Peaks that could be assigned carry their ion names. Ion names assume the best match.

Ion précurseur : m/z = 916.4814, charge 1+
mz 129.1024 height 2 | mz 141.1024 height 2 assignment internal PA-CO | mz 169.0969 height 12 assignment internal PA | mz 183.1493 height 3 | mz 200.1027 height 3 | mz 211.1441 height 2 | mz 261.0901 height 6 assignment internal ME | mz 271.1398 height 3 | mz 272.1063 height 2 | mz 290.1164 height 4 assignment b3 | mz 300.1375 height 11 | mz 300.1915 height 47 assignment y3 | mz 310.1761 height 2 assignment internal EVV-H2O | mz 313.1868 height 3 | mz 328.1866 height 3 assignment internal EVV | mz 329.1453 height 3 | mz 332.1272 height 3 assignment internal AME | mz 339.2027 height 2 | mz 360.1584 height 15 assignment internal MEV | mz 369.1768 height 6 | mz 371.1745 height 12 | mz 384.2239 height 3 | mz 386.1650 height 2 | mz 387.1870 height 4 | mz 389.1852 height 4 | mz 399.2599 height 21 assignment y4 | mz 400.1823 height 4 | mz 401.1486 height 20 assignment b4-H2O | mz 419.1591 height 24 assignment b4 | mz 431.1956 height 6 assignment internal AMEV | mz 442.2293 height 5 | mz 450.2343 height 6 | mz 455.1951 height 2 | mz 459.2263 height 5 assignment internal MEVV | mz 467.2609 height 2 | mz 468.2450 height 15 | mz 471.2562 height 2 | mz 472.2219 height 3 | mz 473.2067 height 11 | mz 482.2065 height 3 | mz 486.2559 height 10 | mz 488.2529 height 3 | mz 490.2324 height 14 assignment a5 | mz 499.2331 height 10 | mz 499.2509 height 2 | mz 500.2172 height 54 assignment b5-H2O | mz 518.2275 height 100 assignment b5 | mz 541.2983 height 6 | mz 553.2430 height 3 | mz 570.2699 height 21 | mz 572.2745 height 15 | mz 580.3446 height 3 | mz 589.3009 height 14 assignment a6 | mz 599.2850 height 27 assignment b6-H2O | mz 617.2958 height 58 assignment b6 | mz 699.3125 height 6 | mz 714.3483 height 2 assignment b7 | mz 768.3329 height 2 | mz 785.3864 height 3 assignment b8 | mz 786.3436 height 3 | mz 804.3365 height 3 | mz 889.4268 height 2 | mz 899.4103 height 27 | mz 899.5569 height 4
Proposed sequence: SAMEVVPAL
Conf.: high, 95%
Close rivals: none in contention
Mass error: +0.6 ppm; Share of listed intensity explained: 65%; Protein's organism: Homo sapiens; Precursor neutral mass: 915.474 Da; Residues whose order the peaks leave open: S1-M3

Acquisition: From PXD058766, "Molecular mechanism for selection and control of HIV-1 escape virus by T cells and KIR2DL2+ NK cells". Species listed for the study: Homo sapiens and Human immunodeficiency virus 1. Sample details: strain: CD4.221-C*12:02; material: B lymphoblastoid cells; treatment: HIV-1 NL4-3 PolV472A infection; genotype: virus Pol V472A mutant; time: 3 days post infection; extract: HLA class I peptides (W6/32 immunoprecipitation); fraction: odd fraction pool. The spectra come from peptides that were not subjected to protease digestion. Instrument | Q Exactive HF.